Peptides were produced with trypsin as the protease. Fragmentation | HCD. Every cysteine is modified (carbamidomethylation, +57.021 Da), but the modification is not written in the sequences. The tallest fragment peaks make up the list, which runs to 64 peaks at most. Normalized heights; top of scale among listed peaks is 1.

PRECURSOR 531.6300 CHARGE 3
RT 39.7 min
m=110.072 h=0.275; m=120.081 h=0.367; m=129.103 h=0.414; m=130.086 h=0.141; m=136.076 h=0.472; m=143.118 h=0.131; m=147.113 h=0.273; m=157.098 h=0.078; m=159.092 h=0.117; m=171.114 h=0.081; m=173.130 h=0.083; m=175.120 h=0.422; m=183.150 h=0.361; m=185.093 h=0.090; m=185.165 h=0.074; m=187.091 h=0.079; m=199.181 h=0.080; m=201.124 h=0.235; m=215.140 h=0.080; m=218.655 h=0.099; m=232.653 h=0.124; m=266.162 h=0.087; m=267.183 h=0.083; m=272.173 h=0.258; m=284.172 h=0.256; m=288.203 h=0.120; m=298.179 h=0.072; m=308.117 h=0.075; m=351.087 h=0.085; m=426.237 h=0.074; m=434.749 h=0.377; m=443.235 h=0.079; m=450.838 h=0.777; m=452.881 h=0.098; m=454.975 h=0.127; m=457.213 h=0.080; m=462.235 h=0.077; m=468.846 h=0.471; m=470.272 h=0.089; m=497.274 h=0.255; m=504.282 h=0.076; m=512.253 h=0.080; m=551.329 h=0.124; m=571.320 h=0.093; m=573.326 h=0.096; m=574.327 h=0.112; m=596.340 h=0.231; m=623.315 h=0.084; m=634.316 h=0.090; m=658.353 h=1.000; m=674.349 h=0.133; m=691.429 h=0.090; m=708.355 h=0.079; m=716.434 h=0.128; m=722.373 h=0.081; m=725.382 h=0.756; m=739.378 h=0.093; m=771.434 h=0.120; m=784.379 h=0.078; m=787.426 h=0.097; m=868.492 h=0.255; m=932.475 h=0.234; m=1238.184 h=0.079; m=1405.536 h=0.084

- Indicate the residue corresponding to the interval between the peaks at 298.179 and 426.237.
  A difference of 128.058 is observed; it matches glutamine (Q), residue mass 128.059.

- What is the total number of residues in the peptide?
  Its length is 15 residues.

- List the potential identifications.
  SPLQAVEPISTSVHK, probability 99%

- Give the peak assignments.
  110.072 = imm. H | 129.103 = y1-H2O | 130.086 = y1-NH3 | 147.113 = y1 | 157.098 = a2 | 185.093 = b2 | 266.162 = y2-H2O | 284.172 = y2 | 298.179 = b3 | 426.237 = b4 | 434.749 = y8^2 | 470.272 = y4 | 497.274 = b5 | 571.320 = y5 | 596.340 = b6 | 658.353 = y6 | 708.355 = b7-NH3 | 725.382 = b7 | 771.434 = y7 | 868.492 = y8

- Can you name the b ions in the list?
  b2, b3, b4, b5, b6 and b7.

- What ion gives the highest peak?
  The ion y6 gives the peak at m/z 658.353; it corresponds to the last 6 residues (STSVHK), charge 1+.